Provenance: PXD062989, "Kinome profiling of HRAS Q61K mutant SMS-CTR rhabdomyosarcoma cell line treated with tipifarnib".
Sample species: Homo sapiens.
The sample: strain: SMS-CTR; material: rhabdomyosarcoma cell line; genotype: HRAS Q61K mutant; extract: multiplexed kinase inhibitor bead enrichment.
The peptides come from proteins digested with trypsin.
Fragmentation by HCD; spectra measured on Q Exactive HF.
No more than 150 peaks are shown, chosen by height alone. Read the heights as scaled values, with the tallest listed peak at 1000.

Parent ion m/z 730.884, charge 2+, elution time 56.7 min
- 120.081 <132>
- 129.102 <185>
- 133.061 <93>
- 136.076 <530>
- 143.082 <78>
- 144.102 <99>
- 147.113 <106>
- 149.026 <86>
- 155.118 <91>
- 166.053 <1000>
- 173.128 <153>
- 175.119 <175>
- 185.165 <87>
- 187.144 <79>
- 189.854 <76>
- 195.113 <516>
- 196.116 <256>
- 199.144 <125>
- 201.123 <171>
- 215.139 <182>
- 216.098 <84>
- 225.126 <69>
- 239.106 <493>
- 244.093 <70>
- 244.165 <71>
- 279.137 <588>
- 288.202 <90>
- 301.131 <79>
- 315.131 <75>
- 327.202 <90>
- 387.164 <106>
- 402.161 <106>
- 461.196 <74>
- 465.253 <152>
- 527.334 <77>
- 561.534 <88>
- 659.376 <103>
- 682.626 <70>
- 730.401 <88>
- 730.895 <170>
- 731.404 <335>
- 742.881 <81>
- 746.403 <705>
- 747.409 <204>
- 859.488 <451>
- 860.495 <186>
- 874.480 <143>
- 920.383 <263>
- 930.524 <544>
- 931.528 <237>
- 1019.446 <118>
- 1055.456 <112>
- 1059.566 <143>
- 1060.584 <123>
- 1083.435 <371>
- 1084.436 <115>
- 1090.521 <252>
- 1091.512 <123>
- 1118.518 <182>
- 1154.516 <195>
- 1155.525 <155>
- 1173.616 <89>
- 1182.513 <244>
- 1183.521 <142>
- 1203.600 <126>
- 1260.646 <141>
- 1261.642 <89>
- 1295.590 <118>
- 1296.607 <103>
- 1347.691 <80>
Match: LSSNEAISLEEIR
Confidence in the match: 0.99
Modifications: none
Intensity explained: 29%
Source protein: DNA-dependent protein kinase catalytic subunit (PRKDC, P78527)
Residues: 840-852
Species: Homo sapiens
Termini: one end was not made by the enzyme
Fragment ions: 173.128 = a2, 175.119 = y1, 201.123 = b2, 288.202 = y2, 315.131 = int(NEA), 402.161 = int(SNEA), 659.376 = y5, 746.403 = y6, 747.409 = y6 isotope, 859.488 = y7, 860.495 = y7 isotope, 930.524 = y8, 931.528 = y8 isotope, 1059.566 = y9, 1173.616 = y10, 1260.646 = y11, 1261.642 = y11 isotope, 1347.691 = y12